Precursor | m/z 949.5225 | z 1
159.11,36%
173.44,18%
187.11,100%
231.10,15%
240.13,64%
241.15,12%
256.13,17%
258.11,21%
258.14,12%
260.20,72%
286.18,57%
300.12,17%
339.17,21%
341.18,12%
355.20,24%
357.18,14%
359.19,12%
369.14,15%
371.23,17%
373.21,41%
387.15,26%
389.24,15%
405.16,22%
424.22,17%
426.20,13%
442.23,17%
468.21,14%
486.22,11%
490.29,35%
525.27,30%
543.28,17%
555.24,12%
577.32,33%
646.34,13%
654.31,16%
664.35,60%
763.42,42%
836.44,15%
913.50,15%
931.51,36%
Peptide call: SVVSSTEKL
Confidence in the match: 99%
Alternatives: nothing close
PTMs: none | Calculated mass: 948.5128 Da | Precursor mass error: +2.6 ppm | Matched intensity: 71% | Backbone bonds with an ion: 6 of 8 | Protein match: SH3 domain-containing kinase-binding protein 1 (SH3KBP1, Q96B97) | Order not shown by the fragments: S1-V2, K8-L9
Assignments: a2 = 159.11; b2 = 187.11; TE internal = 231.10; EK-H2O internal = 240.13; EK internal = 258.14; y2 = 260.20; b3 = 286.18; TEK-H2O internal = 341.18; b4-H2O = 355.20; TEK internal = 359.19; y3-H2O = 371.23; b4 = 373.21; y3 = 389.24; SSTE internal = 405.16; b5-H2O = 442.23; y4 = 490.29; b6-H2O = 543.28; y5 = 577.32; y6-H2O = 646.34; y6 = 664.35; y7 = 763.42; parent-H2O = 931.51

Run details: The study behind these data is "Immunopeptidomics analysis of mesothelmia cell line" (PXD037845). Sample species: Homo sapiens. Undigested sample; no protease applied. Data acquired on Orbitrap Fusion.